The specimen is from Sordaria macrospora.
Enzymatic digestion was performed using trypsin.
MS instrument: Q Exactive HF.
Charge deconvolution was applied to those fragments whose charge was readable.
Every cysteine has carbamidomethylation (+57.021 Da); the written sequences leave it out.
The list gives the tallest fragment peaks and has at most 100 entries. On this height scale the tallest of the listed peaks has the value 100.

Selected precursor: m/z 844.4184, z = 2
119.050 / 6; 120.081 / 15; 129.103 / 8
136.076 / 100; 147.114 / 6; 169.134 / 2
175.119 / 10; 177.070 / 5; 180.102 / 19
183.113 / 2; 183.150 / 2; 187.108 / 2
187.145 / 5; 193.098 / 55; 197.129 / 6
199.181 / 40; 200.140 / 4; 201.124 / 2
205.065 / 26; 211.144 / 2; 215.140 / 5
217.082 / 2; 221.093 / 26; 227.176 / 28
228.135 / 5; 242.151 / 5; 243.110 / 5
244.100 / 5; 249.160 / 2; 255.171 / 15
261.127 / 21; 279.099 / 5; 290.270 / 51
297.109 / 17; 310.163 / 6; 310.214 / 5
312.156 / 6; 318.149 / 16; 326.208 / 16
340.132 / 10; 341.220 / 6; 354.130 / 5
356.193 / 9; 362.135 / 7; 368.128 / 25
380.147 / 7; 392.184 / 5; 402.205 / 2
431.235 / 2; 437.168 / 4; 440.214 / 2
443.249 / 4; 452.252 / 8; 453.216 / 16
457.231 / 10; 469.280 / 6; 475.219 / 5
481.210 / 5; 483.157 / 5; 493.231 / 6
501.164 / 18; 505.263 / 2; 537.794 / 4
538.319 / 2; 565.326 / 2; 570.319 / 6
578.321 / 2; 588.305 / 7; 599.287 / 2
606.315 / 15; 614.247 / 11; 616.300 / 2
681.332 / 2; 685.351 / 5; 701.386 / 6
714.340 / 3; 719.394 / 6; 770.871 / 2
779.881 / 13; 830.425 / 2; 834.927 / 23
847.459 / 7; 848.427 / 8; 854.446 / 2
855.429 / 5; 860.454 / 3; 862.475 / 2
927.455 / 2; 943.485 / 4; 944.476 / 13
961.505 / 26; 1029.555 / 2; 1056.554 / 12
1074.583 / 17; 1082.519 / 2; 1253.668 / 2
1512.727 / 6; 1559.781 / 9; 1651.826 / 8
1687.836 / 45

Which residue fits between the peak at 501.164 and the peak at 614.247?
Observed 113.083, residue mass 113.084, matched to leucine or isoleucine (L/I).

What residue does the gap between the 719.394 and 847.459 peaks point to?
Measured gap 128.065 versus residue mass 128.059: a match to glutamine (Q).

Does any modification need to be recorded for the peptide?
Yes, it has oxidation on M11.

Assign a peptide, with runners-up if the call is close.
LLYDTLQNILM(+15.99)GYD (confident)

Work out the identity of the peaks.
136.076 is imm Y, 1687.836 is p, 199.181 is a2, 227.176 is b2, 961.505 is b8, 368.128 is int(M(+15.99)GY), 501.164 is y4, 1074.583 is b9, 297.109 is y2, 318.149 is int(LM(+15.99)G), 606.315 is b5, 944.476 is b8-NH3, 614.247 is y5, 356.193 is int(LQN), 588.305 is b5-H2O, 362.135 is int(YDT-H2O), 380.147 is int(YDT), 847.459 is b7, 341.220 is int(NIL), 719.394 is b6, 701.386 is b6-H2O, 469.280 is int(LQNI), 493.231 is int(LYDT), 354.130 is y3, 392.184 is int(LYD), 483.157 is y4-H2O, 481.210 is int(LM(+15.99)GY), 279.099 is y2-H2O, 943.485 is b8-H2O, 437.168 is y4-CH4SO, 830.425 is b7-NH3, 578.321 is a5, 1082.519 is y9, 431.235 is int(ILM(+15.99)G), 505.263 is b4